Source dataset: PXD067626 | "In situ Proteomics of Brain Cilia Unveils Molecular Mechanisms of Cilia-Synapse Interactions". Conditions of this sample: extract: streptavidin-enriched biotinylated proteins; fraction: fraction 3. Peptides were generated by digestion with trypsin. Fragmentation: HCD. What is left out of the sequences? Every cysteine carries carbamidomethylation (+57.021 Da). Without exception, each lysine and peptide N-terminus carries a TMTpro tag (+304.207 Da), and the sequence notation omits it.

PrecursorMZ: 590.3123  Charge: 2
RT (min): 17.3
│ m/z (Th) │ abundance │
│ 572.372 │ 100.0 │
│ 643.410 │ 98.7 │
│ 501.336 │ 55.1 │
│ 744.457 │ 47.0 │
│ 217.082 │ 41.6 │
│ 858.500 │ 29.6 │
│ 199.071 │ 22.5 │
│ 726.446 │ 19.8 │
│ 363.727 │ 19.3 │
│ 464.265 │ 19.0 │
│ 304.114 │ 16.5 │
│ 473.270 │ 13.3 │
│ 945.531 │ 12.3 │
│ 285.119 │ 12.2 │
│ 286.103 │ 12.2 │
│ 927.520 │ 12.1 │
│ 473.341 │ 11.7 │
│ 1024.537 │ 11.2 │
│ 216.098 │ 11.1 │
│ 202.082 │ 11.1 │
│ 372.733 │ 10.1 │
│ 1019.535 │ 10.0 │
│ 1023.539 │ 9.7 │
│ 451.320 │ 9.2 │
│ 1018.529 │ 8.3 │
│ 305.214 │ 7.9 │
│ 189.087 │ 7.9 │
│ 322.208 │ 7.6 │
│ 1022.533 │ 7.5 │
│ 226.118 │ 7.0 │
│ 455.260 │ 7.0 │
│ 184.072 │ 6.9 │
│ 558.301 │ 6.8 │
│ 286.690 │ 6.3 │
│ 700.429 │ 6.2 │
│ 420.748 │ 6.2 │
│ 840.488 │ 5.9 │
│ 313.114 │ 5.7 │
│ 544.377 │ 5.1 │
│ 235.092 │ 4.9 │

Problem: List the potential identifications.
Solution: PVAATNSES
How sure: 0.99

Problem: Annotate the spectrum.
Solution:
int(NS-H2O) 184.072
int(NS) 202.082
int(TN) 216.098
y2-H2O 217.082
y2 235.092
y3-H2O 304.114
whole tag 305.214
a2 473.341
b2 501.336
a3 544.377
b3 572.372
b4 643.410
b5-H2O 726.446
b5 744.457
b6-H2O 840.488
b6 858.500
b7-H2O 927.520
b7 945.531